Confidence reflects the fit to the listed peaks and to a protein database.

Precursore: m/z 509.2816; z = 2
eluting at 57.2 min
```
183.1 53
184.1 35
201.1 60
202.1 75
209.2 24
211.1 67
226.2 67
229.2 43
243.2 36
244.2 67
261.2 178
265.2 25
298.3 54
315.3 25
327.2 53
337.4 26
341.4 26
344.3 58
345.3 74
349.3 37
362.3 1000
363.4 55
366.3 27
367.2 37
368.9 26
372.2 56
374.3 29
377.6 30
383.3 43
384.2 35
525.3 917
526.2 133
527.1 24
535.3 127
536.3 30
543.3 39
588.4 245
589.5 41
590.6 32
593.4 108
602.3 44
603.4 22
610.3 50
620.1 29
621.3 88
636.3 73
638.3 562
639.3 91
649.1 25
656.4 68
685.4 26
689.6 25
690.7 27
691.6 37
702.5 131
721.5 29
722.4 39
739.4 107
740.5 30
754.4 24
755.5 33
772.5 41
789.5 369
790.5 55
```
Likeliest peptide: EVSNLITNK (prob. 99%)
Theoretical neutral mass: 1016.5502 Da
Precursor mass error: -1.5 ppm
Matched intensity: 60%
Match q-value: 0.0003
Source protein: GMP synthase [glutamine-hydrolyzing] (guaA, Q6MLD2)
Observed mass: 1016.549 Da
Residues the ladder does not order: E1-V2, N8-K9
Fragment matches: 261.2 y2; 362.3 y3; 588.4 y5; 702.5 y6; 789.5 y7; 229.2 b2; 543.3 b5; 656.4 b6; 243.2 y2-18; 244.2 y2-17; 344.3 y3-18; 685.4 y6-17; 211.1 b2-18; 525.3 b5-18; 739.4 b7-18; 201.1 a2; 363.4 y3 isotope; 526.2 b5-18 isotope; 589.5 y5 isotope; 790.5 y7 isotope

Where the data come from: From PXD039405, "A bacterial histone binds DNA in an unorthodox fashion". Sample details: organism: Bdellovibrio bacteriovorus; material: cells; extract: sucrose gradient top fraction (soluble cytosolic proteins); method: LTQ Orbitrap Velos, CID, 120 min stepped gradient. The digestion used trypsin. Fragmentation mode: CID. Fragment m/z values are accurate only to about 0.5.